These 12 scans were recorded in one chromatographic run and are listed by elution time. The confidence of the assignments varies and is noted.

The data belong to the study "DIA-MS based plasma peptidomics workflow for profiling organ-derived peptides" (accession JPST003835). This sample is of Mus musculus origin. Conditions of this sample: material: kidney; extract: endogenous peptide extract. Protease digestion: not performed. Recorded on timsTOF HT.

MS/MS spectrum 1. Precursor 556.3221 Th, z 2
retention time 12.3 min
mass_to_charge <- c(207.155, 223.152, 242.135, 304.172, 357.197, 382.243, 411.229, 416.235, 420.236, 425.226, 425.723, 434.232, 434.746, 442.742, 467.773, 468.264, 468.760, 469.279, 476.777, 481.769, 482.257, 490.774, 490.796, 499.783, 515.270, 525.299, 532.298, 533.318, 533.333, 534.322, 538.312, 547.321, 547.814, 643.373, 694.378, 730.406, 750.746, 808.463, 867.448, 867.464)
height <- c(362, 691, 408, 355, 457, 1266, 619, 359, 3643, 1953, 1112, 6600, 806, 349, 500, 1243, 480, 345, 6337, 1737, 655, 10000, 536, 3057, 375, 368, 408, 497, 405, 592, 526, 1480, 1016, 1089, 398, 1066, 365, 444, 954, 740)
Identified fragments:
304.17,b2
382.24,y3
425.23,b7-18^2+
425.72,b7-17^2+
434.23,b7^2+
469.28,y4
481.77,b8-18^2+
482.26,b8-17^2+
490.77,b8^2+
515.27,b4
547.32,precursor-18^2+
547.81,precursor-17^2+
643.37,b5
694.38,y6-17
730.41,b6
808.46,y7
867.46,b7
Suggested sequence: RFPNKSHLI, probability 99%
Theoretical neutral mass: 1110.6298 Da; Backbone bonds with an ion: 6 of 8; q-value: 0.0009

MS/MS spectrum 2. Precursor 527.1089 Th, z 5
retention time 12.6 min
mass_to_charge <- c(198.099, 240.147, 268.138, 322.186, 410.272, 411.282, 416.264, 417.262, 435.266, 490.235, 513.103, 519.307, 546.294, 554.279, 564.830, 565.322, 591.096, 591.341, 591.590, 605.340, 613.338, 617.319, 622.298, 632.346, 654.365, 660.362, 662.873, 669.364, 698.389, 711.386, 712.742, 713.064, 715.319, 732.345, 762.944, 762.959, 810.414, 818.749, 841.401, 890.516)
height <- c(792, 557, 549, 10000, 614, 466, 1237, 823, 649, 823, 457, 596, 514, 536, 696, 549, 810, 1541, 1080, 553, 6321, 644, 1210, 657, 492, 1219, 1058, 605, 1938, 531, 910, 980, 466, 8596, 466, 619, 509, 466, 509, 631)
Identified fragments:
416.26,y3
613.34,y10^2+
654.37,y11-17^2+
662.87,y11^2+
698.39,y12^2+
712.74,y19^3+
890.52,y16^2+
Suggested sequence: AKAPKLQDGAKKAVPAERQIDLQR, probability 90%
Theoretical neutral mass: 2630.4980 Da; Backbone bonds with an ion: 6 of 23; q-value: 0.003

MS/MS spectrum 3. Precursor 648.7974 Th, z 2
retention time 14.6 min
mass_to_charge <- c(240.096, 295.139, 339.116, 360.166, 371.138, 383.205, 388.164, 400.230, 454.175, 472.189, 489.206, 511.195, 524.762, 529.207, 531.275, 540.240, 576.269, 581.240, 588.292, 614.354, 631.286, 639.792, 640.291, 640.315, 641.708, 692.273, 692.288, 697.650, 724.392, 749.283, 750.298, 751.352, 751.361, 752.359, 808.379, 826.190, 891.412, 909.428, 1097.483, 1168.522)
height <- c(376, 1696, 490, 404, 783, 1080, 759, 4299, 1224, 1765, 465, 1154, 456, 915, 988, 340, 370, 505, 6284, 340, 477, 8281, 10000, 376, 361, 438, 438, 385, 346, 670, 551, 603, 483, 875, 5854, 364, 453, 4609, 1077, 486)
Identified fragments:
240.10,b3-17
371.14,b4-17
383.21,y3-17
388.16,b4
400.23,y3
472.19,b5-17
489.21,b5
529.21,b6-17
531.28,y4
540.24,y10-18^2+
588.29,y5
639.79,precursor-18^2+
640.29,precursor-17^2+
692.27,b7-17
749.28,b8-17
751.35,y6
808.38,y7
891.41,y8-18
909.43,y8
1097.48,y10
1168.52,y11
Suggested sequence: QAGMTGYGMPRQ, probability 99%
Theoretical neutral mass: 1295.5751 Da; Backbone bonds with an ion: 8 of 11; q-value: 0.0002

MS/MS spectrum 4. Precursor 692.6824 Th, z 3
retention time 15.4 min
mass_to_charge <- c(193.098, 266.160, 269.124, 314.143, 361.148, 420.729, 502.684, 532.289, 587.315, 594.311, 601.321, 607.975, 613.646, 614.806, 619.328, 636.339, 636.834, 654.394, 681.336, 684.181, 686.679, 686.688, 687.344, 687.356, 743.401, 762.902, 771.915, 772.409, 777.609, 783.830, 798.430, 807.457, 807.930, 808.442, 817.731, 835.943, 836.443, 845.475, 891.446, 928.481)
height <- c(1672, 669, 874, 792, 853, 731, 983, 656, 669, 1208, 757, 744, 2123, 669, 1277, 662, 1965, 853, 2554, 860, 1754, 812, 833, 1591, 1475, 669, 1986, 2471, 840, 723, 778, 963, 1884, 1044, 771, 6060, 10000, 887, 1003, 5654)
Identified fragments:
193.10,a2
266.16,y2-18
420.73,y8^2+
636.34,y12^2+
654.39,y6
686.68,precursor-18^3+
743.40,y14^2+
762.90,y15-18^2+
771.92,y15^2+
798.43,y16-18^2+
835.94,y17^2+
836.44,y17^2+ isotope
891.45,y18-17^2+
928.48,y19^2+
Suggested sequence: GYGQGAGTLSTDKGESLGIKH, probability 90%
Theoretical neutral mass: 2075.0283 Da; Backbone bonds with an ion: 7 of 20; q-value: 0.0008

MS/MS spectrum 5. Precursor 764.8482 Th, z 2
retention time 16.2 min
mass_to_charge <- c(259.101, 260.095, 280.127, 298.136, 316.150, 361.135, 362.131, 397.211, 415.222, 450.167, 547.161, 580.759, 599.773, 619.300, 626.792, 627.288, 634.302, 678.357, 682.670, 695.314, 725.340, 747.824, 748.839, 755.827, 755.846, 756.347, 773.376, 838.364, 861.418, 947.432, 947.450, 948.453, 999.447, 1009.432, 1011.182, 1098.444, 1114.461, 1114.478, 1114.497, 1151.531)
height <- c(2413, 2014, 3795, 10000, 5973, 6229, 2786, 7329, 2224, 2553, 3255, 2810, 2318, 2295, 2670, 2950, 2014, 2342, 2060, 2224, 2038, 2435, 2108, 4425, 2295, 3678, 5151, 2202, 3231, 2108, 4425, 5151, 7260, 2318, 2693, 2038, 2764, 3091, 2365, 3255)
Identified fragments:
259.10,y3-18
298.14,b3-18
316.15,b3
361.14,y4-17
397.21,b4-18
415.22,b4
626.79,b12^2+
627.29,b12^2+ isotope
755.85,precursor-18^2+
756.35,precursor-18^2+ isotope
773.38,b7
947.45,b9
948.45,b9 isotope
999.45,y10
1114.48,y11
1151.53,b11
Suggested sequence: (+42.01)-ATTVDSRSSGFTGNS, probability 99%
Theoretical neutral mass: 1527.6801 Da; Backbone bonds with an ion: 7 of 14; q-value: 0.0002

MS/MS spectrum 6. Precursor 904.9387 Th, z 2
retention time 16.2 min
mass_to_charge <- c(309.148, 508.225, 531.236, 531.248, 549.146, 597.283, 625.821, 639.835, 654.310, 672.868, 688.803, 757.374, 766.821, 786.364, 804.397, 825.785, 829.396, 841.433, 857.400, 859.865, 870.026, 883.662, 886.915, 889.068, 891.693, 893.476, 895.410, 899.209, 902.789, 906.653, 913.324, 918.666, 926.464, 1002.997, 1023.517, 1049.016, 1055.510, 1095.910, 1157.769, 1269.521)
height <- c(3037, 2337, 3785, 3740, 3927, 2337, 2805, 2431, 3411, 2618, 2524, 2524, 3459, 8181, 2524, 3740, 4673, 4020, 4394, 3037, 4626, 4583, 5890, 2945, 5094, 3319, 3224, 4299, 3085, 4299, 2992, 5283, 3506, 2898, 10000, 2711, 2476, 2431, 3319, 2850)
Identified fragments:
531.24,y5
639.84,b13^2+
786.36,y8
857.40,y9
1023.52,b10
Suggested sequence: NPRAEAELAAGPTPTEAN, probability 60%

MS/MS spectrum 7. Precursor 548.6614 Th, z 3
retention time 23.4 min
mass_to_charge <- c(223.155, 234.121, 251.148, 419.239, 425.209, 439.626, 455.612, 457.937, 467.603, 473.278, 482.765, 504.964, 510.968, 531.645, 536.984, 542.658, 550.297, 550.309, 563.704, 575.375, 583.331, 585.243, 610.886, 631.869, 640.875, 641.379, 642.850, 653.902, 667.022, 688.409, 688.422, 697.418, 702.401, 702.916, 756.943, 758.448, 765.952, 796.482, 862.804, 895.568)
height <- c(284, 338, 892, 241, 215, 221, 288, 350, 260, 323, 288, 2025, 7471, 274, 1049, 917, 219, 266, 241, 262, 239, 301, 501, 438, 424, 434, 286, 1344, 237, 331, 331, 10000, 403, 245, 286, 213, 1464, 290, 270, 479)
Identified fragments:
223.16,a2
251.15,b2
425.21,b4
510.97,y15^3+
542.66,precursor-18^3+
653.90,y13^2+
688.41,y14-18^2+
697.42,y14^2+
756.94,b15^2+
765.95,y15^2+
895.57,y9
Suggested sequence: LHSSAPRPGARVALVL, probability 90%
Theoretical neutral mass: 1642.9631 Da; Backbone bonds with an ion: 6 of 15; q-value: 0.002

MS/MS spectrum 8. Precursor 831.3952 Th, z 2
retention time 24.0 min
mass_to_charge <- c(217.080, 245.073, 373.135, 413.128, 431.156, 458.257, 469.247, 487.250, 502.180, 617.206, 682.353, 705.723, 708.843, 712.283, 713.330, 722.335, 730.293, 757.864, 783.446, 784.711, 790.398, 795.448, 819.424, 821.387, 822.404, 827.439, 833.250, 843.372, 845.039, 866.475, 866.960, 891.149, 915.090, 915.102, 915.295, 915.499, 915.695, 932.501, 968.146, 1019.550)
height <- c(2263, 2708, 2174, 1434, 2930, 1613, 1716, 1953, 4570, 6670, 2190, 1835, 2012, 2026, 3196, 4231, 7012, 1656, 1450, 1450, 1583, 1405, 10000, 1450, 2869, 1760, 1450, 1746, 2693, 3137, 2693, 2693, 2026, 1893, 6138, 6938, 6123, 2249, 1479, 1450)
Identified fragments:
217.08,a2
245.07,b2
373.14,internal-ADAD
413.13,b4-18
502.18,b5
617.21,b6
712.28,b7-18
713.33,b14-18^2+
722.34,b14^2+
730.29,b7
819.42,y8
822.40,precursor-18^2+
843.37,b8
932.50,y9
Suggested sequence: DEADADLINAGKETVT, probability 90%
Theoretical neutral mass: 1660.7792 Da; Backbone bonds with an ion: 6 of 15; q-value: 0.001

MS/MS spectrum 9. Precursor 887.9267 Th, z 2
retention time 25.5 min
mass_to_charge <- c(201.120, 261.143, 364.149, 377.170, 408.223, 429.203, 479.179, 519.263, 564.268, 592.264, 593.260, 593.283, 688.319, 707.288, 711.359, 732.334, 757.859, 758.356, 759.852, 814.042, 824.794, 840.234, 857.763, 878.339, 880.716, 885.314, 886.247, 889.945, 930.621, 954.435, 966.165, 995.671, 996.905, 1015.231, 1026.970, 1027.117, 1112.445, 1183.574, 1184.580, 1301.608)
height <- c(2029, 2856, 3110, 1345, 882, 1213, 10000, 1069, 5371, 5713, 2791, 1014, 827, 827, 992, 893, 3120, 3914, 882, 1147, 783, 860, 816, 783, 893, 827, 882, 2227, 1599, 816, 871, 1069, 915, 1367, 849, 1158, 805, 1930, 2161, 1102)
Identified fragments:
261.14,y2
364.15,b3
479.18,b4
564.27,a5
592.26,b5
732.33,y6
757.86,b13^2+
758.36,b13^2+ isotope
1183.57,y10
1184.58,y10 isotope
Suggested sequence: AYEDLPEKPQEVDLE, probability 90%
Theoretical neutral mass: 1773.8309 Da; Backbone bonds with an ion: 5 of 14; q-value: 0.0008

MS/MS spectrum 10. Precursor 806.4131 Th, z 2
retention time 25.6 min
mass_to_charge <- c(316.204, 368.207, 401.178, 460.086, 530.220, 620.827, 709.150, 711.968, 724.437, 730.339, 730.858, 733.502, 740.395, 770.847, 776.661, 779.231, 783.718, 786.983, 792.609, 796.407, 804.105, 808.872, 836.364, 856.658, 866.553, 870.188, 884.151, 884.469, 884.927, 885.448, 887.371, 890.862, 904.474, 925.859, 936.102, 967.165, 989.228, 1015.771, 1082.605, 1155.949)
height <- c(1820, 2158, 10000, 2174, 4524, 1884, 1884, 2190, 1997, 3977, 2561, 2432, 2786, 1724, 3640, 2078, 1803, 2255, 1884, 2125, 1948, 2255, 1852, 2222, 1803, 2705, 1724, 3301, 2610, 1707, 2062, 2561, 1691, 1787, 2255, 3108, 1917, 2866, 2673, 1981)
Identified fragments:
401.18,y4
530.22,y5
730.34,y7
740.40,b14^2+
1082.61,b10
Suggested sequence: SKVPEIEVTVEGPNN, probability 90%
Theoretical neutral mass: 1610.8152 Da; Backbone bonds with an ion: 4 of 14; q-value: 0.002

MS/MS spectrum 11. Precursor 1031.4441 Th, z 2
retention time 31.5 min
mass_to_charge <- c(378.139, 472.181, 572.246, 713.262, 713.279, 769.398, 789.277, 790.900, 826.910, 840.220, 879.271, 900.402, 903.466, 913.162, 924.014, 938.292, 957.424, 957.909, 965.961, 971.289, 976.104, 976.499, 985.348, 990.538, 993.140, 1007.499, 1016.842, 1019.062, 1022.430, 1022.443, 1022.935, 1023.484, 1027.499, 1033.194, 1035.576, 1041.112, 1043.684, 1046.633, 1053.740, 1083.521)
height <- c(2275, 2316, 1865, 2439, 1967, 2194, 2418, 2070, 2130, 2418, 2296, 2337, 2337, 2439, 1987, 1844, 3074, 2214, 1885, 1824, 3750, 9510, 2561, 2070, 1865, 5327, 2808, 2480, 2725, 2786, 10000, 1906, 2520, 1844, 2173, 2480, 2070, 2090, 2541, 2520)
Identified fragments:
378.14,y3
572.25,b5-17
713.28,y6
1022.43,precursor-18^2+
1022.94,precursor-17^2+
Suggested sequence: QFQQGAAGNMKGMMGFNNM, probability 60%

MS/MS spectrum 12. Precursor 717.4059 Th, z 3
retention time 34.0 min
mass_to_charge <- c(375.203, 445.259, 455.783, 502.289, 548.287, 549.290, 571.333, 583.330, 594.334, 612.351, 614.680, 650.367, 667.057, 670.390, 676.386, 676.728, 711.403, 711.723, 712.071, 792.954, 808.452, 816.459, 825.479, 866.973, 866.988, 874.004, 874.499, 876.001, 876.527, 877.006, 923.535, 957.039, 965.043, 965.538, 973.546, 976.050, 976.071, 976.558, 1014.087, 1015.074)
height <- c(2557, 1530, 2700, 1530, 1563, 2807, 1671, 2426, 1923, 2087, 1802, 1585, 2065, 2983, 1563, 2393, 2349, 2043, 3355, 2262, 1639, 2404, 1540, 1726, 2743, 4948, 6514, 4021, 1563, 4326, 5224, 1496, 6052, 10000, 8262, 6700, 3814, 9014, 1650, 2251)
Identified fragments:
502.29,y5
548.29,b6-18
571.33,y11^2+
594.33,b12-18^2+
612.35,internal-PAPKFA
670.39,internal-PKFTPV
711.40,precursor-18^3+
711.72,precursor-17^3+
792.95,y15^2+
816.46,b16-17^2+
866.97,b17-17^2+
874.50,y8
877.01,y17^2+
965.04,b19-17^2+
965.54,b19-17^2+ isotope
973.55,b19^2+
976.05,y19^2+
976.56,y19^2+ isotope
1014.09,b20-18^2+
Suggested sequence: QAPTPAPKFAPVAPKFTPVVS, probability 90%
Theoretical neutral mass: 2149.1936 Da; Backbone bonds with an ion: 7 of 20; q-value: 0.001